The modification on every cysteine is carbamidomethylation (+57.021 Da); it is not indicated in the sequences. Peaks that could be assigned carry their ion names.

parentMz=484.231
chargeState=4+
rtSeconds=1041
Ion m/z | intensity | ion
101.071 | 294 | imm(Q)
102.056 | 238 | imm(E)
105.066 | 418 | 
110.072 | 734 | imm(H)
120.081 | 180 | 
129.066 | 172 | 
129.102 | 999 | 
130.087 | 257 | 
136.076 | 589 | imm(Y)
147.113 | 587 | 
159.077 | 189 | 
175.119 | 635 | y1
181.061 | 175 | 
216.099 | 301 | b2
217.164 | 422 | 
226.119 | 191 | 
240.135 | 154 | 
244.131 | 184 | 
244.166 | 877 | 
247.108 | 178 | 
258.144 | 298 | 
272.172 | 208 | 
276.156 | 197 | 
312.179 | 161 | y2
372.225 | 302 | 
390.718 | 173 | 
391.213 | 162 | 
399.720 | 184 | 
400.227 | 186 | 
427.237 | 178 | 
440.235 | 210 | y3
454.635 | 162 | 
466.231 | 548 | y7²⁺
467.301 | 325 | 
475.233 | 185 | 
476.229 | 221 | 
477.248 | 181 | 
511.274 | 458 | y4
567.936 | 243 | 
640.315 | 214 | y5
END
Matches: {"SQQLQHHGSQYEAQHR": "fairly confident"}
Molecular formula: C80H120N30O27 | Theoretical neutral mass: 1932.8939 Da | Explained intensity: 35% | Bond coverage: 7 of 15 | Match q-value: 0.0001 | Protein: Suppressor of tumorigenicity 7 protein (ST7, Q9NRC1) | Protein's organism: Homo sapiens | Residues whose order the peaks leave open: S1-Q2, Q3-S9, Q10-Y11

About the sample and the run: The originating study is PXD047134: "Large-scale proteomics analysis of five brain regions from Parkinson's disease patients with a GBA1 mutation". Organism of origin: Homo sapiens. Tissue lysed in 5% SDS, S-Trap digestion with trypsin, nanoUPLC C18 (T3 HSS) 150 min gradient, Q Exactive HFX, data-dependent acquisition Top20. Sample conditions: material: brain tissue; clinical group: idiopathic Parkinson's disease. The proteins underwent trypsin digestion. The spectra were recorded with HCD fragmentation.